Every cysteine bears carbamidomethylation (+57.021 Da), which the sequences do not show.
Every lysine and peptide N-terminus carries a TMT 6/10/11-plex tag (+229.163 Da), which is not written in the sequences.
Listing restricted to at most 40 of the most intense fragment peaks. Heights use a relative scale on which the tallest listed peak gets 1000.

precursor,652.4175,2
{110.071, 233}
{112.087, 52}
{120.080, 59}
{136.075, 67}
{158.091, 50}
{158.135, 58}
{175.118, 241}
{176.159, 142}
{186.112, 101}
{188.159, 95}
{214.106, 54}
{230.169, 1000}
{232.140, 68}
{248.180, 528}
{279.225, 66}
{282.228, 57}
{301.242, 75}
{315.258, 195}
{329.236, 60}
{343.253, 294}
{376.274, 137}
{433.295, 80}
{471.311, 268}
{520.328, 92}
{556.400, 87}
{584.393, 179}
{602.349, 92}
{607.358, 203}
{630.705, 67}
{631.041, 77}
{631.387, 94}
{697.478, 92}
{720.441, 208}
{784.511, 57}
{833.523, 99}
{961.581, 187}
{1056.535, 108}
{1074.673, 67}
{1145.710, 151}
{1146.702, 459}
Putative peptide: IQILSSGK - firm
Error: -5.5 ppm; Intensity explained: 50%; Backbone bonds with an ion: 7 of 7; Protein match: Mitochondrial ornithine transporter 1 (NEMVEDRAFT_v1g160795, A7RN42); Residues the ladder does not order: none
Peak annotations: tag ion = 230.169, a1 = 315.258, b1 = 343.253, y1 = 376.274, y2 = 433.295, b2 = 471.311, y3 = 520.328, a3 = 556.400, b3 = 584.393, y4 = 607.358, b4 = 697.478, y5 = 720.441, b5 = 784.511, y6 = 833.523, y7 = 961.581

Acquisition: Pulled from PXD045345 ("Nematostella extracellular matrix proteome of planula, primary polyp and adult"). Source organism: Nematostella vectensis. Recorded for this sample: material: decellularized mesoglea (extracellular matrix). The peptides result from digestion with trypsin. The instrument used was Q Exactive.